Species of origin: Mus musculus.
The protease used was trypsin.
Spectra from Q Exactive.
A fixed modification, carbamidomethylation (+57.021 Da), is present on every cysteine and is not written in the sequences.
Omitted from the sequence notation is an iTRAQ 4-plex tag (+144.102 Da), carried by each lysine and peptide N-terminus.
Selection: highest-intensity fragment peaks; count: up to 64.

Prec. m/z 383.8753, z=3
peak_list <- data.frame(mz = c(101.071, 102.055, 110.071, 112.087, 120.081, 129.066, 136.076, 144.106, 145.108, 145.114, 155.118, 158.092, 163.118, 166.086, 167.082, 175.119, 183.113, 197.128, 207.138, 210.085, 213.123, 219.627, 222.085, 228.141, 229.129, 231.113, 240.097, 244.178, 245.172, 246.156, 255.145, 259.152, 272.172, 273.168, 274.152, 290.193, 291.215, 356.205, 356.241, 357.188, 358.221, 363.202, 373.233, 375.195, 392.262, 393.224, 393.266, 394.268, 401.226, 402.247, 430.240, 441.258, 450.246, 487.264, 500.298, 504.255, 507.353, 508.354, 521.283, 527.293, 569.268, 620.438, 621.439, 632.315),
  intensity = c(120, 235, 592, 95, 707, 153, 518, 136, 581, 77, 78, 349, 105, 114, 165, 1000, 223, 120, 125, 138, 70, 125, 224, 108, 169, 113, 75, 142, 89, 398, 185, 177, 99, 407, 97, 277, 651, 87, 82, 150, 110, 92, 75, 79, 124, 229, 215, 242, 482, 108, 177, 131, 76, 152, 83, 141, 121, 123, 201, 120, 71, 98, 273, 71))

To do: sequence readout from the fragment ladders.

Precursor at m/z 383.8753 and 3+, hence neutral mass 1148.604 Da.

y series | from C-terminus | start H2O + H+ (19.018):
y1 175.119: +156.101 = R
y2 246.156: +71.037 = A
y3 393.224: +147.068 = F
y4 521.283: +128.059 = Q
The gap from the last y ion to the whole peptide (MH+) is 628.33, which corresponds to an unassigned stretch

b ions in order from the N-terminus, measured from a proton (1.007):
b1 273.168: +272.161 = Q with the terminal +144.10
b2 401.226: +128.058 = Q
b3 500.298: +99.072 = V

Between the cleavages of b 500.298 and y 521.283, by the precursor mass: 129.04 = E

QQVEQFAR, calculated mass 1148.606 Da, is the peptide that was matched.

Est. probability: 99%
Interpreted peaks: 101.07 [Imm-Q]; 102.06 [Imm-E]; 112.09 [Imm-R-NH3]; 120.08 [Imm-F]; 145.11 [cleaved tag]; 158.09 [y(1)-NH3]; 175.12 [y(1)]; 229.13 [y(2)-NH3]; 245.17 [a(1)]; 246.16 [y(2)]; 273.17 [b(1)]; 373.23 [a(2)]; 393.22 [y(3)]; 401.23 [b(2)]; 500.30 [b(3)]; 504.26 [y(4)-NH3]; 521.28 [y(4)]; 632.32 [y(5)-H2O]